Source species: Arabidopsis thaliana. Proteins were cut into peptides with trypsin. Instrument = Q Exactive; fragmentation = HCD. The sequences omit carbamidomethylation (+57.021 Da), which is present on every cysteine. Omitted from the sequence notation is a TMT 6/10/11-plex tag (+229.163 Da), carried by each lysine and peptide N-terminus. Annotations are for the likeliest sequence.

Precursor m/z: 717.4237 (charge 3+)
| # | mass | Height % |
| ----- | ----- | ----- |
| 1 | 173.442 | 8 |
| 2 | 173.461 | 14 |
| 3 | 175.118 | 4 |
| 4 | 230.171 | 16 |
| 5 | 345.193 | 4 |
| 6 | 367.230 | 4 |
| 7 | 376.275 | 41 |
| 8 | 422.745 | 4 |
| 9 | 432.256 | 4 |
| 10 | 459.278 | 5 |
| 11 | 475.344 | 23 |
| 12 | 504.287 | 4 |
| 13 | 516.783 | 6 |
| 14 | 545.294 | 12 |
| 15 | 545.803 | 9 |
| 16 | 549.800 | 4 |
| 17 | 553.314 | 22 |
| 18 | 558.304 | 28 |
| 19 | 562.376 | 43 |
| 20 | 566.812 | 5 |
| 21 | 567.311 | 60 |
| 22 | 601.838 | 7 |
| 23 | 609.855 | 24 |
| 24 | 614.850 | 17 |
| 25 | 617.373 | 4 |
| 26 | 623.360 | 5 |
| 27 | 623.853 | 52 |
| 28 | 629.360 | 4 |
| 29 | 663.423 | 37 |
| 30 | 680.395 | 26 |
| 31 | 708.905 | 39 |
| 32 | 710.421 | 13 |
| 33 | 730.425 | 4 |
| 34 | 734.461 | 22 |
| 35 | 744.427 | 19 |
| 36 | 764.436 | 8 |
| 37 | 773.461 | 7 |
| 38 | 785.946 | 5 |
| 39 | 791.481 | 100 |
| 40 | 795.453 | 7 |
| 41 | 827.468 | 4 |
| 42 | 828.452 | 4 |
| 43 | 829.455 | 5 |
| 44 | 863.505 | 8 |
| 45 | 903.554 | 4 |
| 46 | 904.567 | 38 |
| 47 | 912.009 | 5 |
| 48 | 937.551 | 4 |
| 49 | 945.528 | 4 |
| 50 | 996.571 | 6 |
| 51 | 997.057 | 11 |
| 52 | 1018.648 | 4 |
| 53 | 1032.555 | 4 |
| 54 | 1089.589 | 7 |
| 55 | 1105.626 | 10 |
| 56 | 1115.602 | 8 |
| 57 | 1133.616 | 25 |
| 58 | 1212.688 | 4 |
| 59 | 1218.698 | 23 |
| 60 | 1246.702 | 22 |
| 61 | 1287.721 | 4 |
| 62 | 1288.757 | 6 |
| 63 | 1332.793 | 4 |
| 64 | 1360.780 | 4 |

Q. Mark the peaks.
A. cleaved tag at 230.171, b1 at 345.193, y1 at 376.275, b5(2+) at 422.745, y2 at 475.344, b7(2+) at 516.783, b8-H2O(2+) at 558.304, y3 at 562.376, b8(2+) at 567.311, b9-H2O(2+) at 614.850, b9(2+) at 623.853, y4 at 663.423, b10(2+) at 680.395, b11(2+) at 708.905, y5 at 734.461, b12(2+) at 744.427, b13-H2O(2+) at 785.946, y6 at 791.481, b5-NH3 at 827.468, b14-H2O(2+) at 829.455, y7 at 904.567, b6 at 945.528, a8 at 1105.626, b8-H2O at 1115.602, b8 at 1133.616, a9 at 1218.698, b9 at 1246.702, y11-H2O at 1288.757

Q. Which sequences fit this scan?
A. DRPFVTSTIIGATSVK, 99%

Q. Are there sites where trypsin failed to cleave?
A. It has none.

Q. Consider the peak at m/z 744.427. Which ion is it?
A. What appears at m/z 744.427 is b12(2+), namely the first 12 residues (DRPFVTSTIIGA), charge 2+.